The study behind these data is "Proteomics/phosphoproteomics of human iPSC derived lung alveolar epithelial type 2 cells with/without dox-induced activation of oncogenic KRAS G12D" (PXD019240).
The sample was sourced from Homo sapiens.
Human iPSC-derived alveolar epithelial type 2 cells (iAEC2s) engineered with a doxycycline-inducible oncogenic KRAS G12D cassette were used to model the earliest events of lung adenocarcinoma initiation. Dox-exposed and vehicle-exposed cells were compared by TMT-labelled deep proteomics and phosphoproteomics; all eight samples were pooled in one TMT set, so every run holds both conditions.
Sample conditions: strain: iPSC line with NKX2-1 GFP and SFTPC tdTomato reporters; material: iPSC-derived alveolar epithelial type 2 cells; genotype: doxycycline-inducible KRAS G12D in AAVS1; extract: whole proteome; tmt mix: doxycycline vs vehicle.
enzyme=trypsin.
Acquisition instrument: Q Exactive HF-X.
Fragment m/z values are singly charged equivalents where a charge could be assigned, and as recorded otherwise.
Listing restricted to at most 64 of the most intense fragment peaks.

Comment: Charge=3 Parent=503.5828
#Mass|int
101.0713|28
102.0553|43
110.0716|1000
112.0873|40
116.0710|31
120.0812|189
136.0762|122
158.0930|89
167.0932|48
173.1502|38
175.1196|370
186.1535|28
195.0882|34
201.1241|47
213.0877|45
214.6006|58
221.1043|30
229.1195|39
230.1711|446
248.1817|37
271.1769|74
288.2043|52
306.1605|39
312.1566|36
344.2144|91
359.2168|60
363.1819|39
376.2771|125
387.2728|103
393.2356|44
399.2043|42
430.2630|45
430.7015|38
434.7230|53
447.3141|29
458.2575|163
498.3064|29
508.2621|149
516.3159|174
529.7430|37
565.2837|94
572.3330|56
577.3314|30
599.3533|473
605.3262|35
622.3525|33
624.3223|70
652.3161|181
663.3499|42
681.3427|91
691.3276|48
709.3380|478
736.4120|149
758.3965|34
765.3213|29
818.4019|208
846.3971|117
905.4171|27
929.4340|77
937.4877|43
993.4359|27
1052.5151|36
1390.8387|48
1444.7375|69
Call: (tmt)-YDGSGHM(ox)EVLR (very strong)
Elemental formula: C61[13C]4H102N17[15N]O21S | Theoretical neutral mass: 1507.7292 Da | Precursor neutral mass: 1507.727 Da | Stretches of unproven order: none
Peak identities:
  102.0553 imm(E)
  110.0716 imm(H)
  112.0873 imm(R-NH3)
  136.0762 imm(Y)
  158.0930 y1-NH3
  167.0932 internal GH-CO
  175.1196 y1
  195.0882 internal GH
  201.1241 internal EV-CO
  229.1195 internal EV
  230.1711 intact tag
  271.1769 y2-NH3
  288.2043 y2
  387.2728 y3
  393.2356 b1
  498.3064 y4-H2O
  508.2621 b2
  516.3159 y4
  565.2837 b3
  599.3533 y5-CH4SO
  624.3223 a4
  652.3161 b4
  663.3499 y5
  681.3427 a5
  691.3276 b5-H2O
  709.3380 b5
  736.4120 y6-CH4SO
  818.4019 a6
  846.3971 b6
  929.4340 b7-CH4SO
  937.4877 y9-CH4SO
  993.4359 b7
  1052.5151 y10-CH4SO